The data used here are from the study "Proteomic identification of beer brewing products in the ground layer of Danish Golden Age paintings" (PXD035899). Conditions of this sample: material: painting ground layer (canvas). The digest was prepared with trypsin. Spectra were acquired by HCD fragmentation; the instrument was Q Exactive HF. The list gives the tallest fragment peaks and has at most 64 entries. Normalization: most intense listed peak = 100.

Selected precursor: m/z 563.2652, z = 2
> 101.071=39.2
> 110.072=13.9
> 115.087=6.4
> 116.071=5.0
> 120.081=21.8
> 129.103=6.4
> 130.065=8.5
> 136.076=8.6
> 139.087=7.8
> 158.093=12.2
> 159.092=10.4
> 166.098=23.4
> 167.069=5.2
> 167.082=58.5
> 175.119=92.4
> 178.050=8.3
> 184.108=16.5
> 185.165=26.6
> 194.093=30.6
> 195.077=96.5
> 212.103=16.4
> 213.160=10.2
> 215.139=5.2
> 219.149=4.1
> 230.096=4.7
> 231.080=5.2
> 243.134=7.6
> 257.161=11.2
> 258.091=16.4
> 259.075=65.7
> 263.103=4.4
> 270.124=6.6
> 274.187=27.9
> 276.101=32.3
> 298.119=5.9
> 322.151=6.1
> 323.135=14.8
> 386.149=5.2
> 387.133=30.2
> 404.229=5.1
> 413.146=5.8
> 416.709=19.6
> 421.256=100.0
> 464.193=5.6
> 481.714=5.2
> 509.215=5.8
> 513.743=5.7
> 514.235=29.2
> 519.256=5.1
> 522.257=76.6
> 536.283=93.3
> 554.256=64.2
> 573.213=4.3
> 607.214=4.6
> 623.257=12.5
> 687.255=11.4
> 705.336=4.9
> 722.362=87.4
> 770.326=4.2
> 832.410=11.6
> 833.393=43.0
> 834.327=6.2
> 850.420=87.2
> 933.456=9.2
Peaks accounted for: 175.119 y(1), 274.187 y(2), 421.256 y(3), 536.283 y(4), 722.362 y(5), 850.420 y(6), 276.101 b(2), 158.093 y(1)-17, 257.161 y(2)-17, 404.229 y(3)-17, 519.256 y(4)-17, 705.336 y(5)-17, 832.410 y(6)-18, 833.393 y(6)-17, 416.709 y(6)-18(2+), 933.456 y(7)-64, 212.103 b(2)-64, 258.091 b(2)-18, 259.075 b(2)-17, 386.149 b(3)-18, 387.133 b(3)-17, 573.213 b(4)-17, 687.255 b(5)-18, 834.327 b(6)-18, 101.071 a(1), 554.256 p-18(2+), 263.103 DF internal, 120.081 F immonium, 159.092 W immonium
Rank 1: QM[Oxidation]QWDFVR
ID confidence: 0.99
Theoretical neutral mass: 1124.5073 Da
Intensity explained: 63%
Precursor neutral mass: 1124.516 Da